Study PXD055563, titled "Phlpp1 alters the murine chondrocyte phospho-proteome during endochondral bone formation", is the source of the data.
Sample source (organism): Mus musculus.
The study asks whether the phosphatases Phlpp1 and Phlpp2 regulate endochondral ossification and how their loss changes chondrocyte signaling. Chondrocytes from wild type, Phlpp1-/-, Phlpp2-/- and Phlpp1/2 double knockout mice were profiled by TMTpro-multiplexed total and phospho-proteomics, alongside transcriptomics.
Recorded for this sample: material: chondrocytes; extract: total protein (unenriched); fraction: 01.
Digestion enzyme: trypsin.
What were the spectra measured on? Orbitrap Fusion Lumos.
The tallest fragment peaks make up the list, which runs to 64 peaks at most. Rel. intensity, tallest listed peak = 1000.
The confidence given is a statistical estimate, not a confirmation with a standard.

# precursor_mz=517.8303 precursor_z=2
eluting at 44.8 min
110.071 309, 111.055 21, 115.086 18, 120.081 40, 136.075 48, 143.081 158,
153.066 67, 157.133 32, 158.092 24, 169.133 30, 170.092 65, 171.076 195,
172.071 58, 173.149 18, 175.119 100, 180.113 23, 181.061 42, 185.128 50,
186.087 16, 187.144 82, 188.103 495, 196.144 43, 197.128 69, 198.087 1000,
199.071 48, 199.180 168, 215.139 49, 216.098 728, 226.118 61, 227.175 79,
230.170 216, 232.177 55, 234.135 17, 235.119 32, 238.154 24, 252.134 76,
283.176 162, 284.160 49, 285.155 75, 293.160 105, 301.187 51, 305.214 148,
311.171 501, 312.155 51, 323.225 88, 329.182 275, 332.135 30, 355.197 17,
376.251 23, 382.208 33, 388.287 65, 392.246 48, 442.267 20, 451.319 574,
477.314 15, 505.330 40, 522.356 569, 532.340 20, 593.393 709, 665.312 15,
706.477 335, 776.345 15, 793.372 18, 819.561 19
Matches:
#1 NTIIAAK[TMTpro]	0.50
#2 NTLLAAK[TMTpro]	0.50
Mass alone cannot separate the I and L versions.
Neutral mass: 1033.646 Da
Peak annotations for the first candidate:
115.086: AA-CO internal
143.081: AA internal
157.133: IA-CO internal
185.128: IA internal
187.144: TI-CO internal
188.103: a2
197.128: TI-H2O internal
198.087: b2-H2O
199.071: b2-NH3
199.180: II-CO internal
215.139: TI internal
216.098: b2
227.175: II internal
301.187: a3
305.214: cleaved tag
311.171: b3-H2O
312.155: b3-NH3
329.182: b3
442.267: b4
451.319: y1
505.330: y2-NH3
522.356: y2
593.393: y3
706.477: y4
819.561: y5